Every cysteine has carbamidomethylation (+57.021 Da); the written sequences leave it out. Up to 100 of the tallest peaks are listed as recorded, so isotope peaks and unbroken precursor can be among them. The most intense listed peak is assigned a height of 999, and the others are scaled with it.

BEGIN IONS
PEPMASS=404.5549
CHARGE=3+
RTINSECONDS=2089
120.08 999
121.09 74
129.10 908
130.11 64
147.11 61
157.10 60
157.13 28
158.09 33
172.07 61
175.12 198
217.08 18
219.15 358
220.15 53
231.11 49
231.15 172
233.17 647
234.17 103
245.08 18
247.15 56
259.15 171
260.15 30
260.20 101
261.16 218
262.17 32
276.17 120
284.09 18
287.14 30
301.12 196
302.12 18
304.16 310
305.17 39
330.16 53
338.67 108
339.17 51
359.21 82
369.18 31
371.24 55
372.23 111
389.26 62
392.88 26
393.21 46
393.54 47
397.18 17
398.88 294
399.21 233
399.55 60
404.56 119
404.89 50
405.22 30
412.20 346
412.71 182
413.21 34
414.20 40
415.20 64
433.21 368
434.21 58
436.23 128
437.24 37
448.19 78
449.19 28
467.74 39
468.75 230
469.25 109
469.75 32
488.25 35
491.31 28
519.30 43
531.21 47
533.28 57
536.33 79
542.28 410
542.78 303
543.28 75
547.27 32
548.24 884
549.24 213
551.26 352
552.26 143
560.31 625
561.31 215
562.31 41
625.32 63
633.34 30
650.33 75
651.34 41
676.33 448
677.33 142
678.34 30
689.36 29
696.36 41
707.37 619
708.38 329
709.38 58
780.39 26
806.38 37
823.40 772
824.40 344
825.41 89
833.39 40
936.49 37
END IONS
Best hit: KFIFKDEER (confidence 99%)
Mods: none | Molecular formula: C56H86N14O16 | Calculated monoisotopic mass: 1210.6346 Da | Precursor error: +6.8 ppm | Protein match: Tribbles homolog 2 (TRIB2, Q92519) | Species: Homo sapiens | Residues the ladder does not order: none
Explained peaks: 175.12 y1 +R, 304.16 y2 +E, 433.21 y3 +E, 548.24 y4 +D, 676.33 y5 +K, 338.67 y5^2, 823.40 y6 +F, 412.20 y6^2, 936.49 y7 +I, 468.75 y7^2, 542.28 y8^2 +F, 276.17 b2 +KF, 389.26 b3 +I, 536.33 b4 +F, 158.09 y1-NH3, 287.14 y2-NH3, 415.20 y3-H2O, 531.21 y4-NH3, 330.16 y5-NH3^2, 806.38 y6-NH3, 533.28 y8-H2O^2, 259.15 b2-NH3, 372.23 b3-NH3, 519.30 b4-NH3, 398.88 precursor-NH3^3, 404.56 precursor^3, 217.08 DE-CO internal, 233.17 FI-CO internal, 245.08 DE internal, 261.16 FI internal, 120.08 imm(F), 121.09 imm(F)+i, 234.17 FI-CO internal+i, 260.15 b2-NH3+i, 262.17 FI internal+i, 305.17 y2+i, 339.17 y5^2+i, 399.21 precursor-NH3^3+i, 399.55 precursor-NH3^3+2i, 404.89 precursor^3+i, 405.22 precursor^3+2i, 412.71 y6^2+i, 413.21 y6^2+2i, 434.21 y3+i, 469.25 y7^2+i, 469.75 y7^2+2i, 542.78 y8^2+i, 543.28 y8^2+2i, 549.24 y4+i, 677.33 y5+i, 678.34 y5+2i, 824.40 y6+i, 825.41 y6+2i

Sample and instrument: The sample analysed here came from Homo sapiens. Digestion enzyme: trypsin. Fragmentation | HCD.